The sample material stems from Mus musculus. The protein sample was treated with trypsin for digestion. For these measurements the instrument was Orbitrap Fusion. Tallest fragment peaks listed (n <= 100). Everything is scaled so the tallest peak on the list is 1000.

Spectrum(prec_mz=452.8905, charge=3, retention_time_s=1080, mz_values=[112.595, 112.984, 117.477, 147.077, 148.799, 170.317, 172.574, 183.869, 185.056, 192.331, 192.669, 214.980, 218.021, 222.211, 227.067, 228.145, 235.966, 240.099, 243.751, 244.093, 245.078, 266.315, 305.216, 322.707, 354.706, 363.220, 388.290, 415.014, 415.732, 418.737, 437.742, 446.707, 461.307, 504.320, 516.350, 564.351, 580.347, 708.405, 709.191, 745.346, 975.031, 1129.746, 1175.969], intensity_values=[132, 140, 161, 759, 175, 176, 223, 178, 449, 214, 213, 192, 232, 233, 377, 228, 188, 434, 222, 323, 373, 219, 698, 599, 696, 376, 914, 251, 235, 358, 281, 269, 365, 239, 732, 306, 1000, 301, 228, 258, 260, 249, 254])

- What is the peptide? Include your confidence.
  M[+15.9949]K[+304.2071]QQMQDQ
How sure: 95%

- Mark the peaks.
  147.077: y1 +Q, 580.347: b2 +M[+15.9949]K[+304.2071], 708.405: b3 +Q, 354.706: b3^2+, 418.737: b4^2+ +Q, 244.093: y2-H2O, 245.078: y2-NH3, 516.350: b2-CH4SO, 305.216: tag ion

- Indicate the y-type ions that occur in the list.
  y1.

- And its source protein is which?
  Septin-5 (Septin5, Q9Z2Q6), residues 362 to 369.

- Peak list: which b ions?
  b2, b3 and b4.